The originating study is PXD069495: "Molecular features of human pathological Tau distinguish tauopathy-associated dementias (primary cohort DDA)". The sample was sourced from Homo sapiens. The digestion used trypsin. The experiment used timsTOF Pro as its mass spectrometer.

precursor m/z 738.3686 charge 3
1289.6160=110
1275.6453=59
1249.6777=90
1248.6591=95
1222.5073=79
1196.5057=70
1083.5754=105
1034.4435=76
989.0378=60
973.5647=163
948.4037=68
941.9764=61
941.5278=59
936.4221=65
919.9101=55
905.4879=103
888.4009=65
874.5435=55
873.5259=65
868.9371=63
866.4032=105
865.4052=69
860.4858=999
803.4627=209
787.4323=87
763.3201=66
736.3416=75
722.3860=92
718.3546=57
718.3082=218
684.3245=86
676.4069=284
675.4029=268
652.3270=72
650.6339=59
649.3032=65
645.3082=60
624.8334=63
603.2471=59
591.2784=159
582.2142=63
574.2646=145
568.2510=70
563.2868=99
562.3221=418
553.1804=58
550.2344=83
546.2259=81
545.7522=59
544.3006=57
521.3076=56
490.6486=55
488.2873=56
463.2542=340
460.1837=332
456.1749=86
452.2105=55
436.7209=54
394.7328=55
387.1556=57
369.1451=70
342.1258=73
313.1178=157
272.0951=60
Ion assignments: y4 463.2542, y5 +V 562.3221, y6 +I 675.4029, y7 +Q 803.4627, y8 +G 860.4858, y9 +L 973.5647, y11 +C(+71.04)T 1248.6591, y11(2+) 624.8334, y17(2+) 941.9764, b5 591.2784, y5-H2O 544.3006, b3-H2O 313.1178, b4-H2O 460.1837, b7-NH3 718.3082, b9-NH3 948.4037, b11-H2O 1222.5073
Suggested sequence: NDTFLGSTEC(+71.04)TLGQIVSQTK
Reliability: 90%
Calculated monoisotopic mass: 2212.0682 Da; Mass error: +7.1 ppm; Share of listed intensity explained: 50%; Bond coverage: 9 of 19; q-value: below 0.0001; Protein: Copine-6 (CPNE6, O95741); Location: 103-122